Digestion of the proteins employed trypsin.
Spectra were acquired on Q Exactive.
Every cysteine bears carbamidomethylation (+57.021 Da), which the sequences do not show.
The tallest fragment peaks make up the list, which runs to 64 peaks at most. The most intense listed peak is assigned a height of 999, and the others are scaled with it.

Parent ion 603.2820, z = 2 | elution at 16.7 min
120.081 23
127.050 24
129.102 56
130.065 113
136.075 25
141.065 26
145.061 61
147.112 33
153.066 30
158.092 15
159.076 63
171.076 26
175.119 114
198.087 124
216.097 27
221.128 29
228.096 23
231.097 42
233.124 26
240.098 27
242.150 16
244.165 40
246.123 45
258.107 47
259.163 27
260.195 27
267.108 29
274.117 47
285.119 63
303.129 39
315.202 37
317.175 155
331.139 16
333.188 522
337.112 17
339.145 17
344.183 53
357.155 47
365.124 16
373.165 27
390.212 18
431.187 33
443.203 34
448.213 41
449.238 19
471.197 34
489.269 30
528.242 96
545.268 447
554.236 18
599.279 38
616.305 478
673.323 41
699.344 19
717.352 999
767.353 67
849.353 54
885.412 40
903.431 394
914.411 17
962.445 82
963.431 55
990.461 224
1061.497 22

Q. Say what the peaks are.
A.
175.119: y1 +R
333.188: y3 +GT
448.213: y4 +D
545.268: y5 +P
616.305: y6 +A
717.352: y7 +T
903.431: y8 +W
990.461: y9 +S
1061.497: y10 +A
145.061: b2 +GS
216.097: b3 +A
303.129: b4 +S
158.092: y1-NH3
431.187: y4-NH3
528.242: y5-NH3
599.279: y6-NH3
699.344: y7-H2O
885.412: y8-H2O
127.050: b2-H2O
198.087: b3-H2O
285.119: b4-H2O
471.197: b5-H2O
141.065: int SA-H2O
159.076: int SA
246.123: int SW-CO
274.117: int SW

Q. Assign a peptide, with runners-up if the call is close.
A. GSASWTAPDGTR, probability 99%

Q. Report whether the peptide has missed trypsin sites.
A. No missed sites.

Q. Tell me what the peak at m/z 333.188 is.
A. The annotation at m/z 333.188 is y3, which stands for the last 3 residues (GTR), charge 1+.